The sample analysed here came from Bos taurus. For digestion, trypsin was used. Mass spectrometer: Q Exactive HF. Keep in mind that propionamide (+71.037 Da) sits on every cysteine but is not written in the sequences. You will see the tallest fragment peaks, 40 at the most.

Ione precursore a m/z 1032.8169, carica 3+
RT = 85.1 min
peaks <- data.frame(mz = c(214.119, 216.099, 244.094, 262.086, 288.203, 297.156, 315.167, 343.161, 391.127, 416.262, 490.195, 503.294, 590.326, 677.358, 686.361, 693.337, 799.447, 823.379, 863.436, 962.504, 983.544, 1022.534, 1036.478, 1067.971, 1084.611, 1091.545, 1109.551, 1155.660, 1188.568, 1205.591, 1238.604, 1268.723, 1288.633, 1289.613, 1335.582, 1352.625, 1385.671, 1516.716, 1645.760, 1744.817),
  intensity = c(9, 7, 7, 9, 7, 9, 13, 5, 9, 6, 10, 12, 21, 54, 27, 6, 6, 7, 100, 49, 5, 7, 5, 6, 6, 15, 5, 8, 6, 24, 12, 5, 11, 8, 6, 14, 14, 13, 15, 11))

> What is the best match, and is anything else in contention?
  VNTLSQELHSEFMEVM[+15.9949]NEVWSSSQIR: confident, 99%

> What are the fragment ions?
214.119: b2, 216.099: int(NT), 244.094: int(NE), 262.086: int(M[+15.9949]N), 288.203: y2, 297.156: b3-H2O, 315.167: b3, 343.161: int(NEV), 391.127: int(M[+15.9949]NE), 416.262: y3, 490.195: int(EVM[+15.9949]N), 503.294: y4, 590.326: y5, 677.358: y6, 693.337: b12²⁺, 823.379: b14²⁺, 863.436: y7, 962.504: y8, 1022.534: b9, 1067.971: b18²⁺, 1091.545: y9, 1109.551: b10, 1188.568: y10-NH3, 1205.591: y10, 1238.604: b11, 1288.633: y11-CH4SO, 1352.625: y11, 1385.671: b12, 1516.716: b13, 1645.760: b14, 1744.817: b15

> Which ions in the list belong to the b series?
b2, b3, b9, b10, b11, b12, b13, b14, b15 and b18.

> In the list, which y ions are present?
y2, y3, y4, y5, y6, y7, y8, y9, y10 and y11.

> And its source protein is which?
Trifunctional enzyme subunit alpha, mitochondrial (O62828), residues 71 to 96; the same sequence is also encoded elsewhere (other genes: 2).

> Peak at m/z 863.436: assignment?
What appears at m/z 863.436 is y7, namely the last 7 residues (WSSSQIR), charge 1+.